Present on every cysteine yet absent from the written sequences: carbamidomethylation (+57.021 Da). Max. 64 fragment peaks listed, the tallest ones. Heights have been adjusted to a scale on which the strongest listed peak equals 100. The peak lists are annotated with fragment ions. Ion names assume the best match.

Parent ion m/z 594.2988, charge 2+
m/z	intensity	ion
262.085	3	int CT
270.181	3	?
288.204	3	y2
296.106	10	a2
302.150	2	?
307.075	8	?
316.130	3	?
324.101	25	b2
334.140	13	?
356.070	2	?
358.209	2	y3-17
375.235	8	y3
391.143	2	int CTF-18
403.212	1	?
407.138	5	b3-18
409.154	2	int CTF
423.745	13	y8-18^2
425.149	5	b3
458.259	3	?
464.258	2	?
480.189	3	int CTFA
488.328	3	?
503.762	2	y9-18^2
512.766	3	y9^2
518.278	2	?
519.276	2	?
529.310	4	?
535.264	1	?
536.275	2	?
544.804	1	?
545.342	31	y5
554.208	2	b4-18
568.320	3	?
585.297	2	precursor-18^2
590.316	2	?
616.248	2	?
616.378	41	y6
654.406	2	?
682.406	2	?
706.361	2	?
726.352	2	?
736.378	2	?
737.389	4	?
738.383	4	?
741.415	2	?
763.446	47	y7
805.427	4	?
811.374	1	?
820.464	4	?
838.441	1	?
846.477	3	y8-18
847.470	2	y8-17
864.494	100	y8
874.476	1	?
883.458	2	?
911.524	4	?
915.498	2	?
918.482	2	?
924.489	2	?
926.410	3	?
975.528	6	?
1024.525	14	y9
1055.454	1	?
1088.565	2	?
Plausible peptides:
- YCTFAGLSLR [99%]
Modified residues: only the fixed ones; Precursor error: +2.2 ppm; Explained intensity: 74%; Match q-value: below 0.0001; Protein: Pentapeptide repeat domain protein (MXAN_3687, Q1D649); Location: 105-114; Protein's organism: Myxococcus xanthus; Measured neutral mass: 1186.583 Da; Residues whose order the peaks leave open: G6-L7, L9-R10

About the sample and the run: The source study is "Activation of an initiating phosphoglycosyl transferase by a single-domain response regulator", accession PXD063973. Source organism: Myxococcus xanthus DK 1622. The sample: strain: DK1622 background; material: cells. Digestion protease: trypsin. Mass spectrometer: Orbitrap Exploris 480. Fragmentation method: HCD.